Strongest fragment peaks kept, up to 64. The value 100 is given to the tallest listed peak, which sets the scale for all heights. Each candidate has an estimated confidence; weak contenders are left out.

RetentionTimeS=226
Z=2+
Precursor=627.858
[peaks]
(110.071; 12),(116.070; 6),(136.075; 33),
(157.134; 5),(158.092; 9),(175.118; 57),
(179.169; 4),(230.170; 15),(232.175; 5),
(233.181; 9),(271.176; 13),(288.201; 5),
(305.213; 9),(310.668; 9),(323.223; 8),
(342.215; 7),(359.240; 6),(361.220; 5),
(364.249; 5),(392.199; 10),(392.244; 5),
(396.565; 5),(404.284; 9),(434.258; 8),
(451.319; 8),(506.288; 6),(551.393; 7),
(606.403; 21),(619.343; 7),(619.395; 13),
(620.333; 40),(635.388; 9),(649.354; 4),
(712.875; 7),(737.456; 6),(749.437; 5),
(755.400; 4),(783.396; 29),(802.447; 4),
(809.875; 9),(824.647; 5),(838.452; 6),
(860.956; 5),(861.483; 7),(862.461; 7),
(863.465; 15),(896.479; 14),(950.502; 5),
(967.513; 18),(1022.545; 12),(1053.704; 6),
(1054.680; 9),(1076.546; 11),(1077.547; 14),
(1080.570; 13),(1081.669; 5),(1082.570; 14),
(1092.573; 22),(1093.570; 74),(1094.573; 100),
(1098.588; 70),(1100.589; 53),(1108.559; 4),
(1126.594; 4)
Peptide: (+304.21)-SNNYLALR
Estimated confidence: secure, 99%
Also possible: nothing close
Modifications: a TMTpro tag on the N-terminus
Elemental formula: C49[13C]7H92N14[15N]2O16
From protein: Thrombospondin type-1 domain-containing protein 4 (THSD4, Q6ZMP0)
Position in protein: 448-455
Protein's organism: Homo sapiens
Order taken from the database: none
What each peak is:
m/z 136.08: immonium Y
m/z 158.09: y1-NH3
m/z 175.12: y1
m/z 271.18: y2-NH3
m/z 288.20: y2
m/z 305.21: whole tag
m/z 342.22: y3-NH3
m/z 359.24: y3
m/z 364.25: a1
m/z 392.24: b1
m/z 506.29: b2
m/z 619.34: p-NH3++
m/z 620.33: b3
m/z 635.39: y5
m/z 749.44: y6
m/z 755.40: a4
m/z 783.40: b4
m/z 863.47: y7
m/z 896.48: b5
m/z 950.50: b6-NH3
m/z 967.51: b6

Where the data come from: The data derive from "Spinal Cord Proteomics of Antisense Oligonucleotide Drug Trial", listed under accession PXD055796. The sample was prepared from Homo sapiens. Conditions of this sample: run type: fraction series; material: spinal cord tissue; extract: high-pH reversed-phase peptide fraction; fraction: 87. The proteins underwent trypsin digestion. These are HCD spectra acquired on Orbitrap Astral.